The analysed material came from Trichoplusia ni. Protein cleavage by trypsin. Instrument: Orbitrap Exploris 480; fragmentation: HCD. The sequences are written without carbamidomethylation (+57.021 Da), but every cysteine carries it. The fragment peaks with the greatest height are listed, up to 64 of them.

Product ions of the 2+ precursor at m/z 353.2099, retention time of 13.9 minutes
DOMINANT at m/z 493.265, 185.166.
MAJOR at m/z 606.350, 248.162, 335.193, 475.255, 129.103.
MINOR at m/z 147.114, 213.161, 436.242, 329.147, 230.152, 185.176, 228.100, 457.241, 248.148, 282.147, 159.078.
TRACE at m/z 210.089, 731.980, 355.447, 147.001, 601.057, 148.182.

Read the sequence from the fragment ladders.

The precursor at m/z 353.2099 with charge 2+ has a neutral mass of 704.405 Da.

y series (read from the C-terminus; start 19.018, water plus a proton):
y1 147.114: +128.096 = K
y2 248.162: +101.048 = T
y3 335.193: +87.031 = S
y4 436.242: +101.049 = T
y5 493.265: +57.023 = G
y6 606.350: +113.085 = L/I
Spacing between the final y ion and MH+: 99.06 = V

This spectrum was matched to VIGTSTK, which has a computed mass of 704.407 Da. The mass differences alone cannot distinguish L from I.

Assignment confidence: very strong, 99%
Annotated peaks: 129.103 y1-H2O+, 147.114 y1+, 159.078 internal-GT, 185.166 a2+, 213.161 b2+, 230.152 y2-H2O+, 248.162 y2+, 335.193 y3+, 436.242 y4+, 475.255 y5-H2O+, 493.265 y5+, 606.350 y6+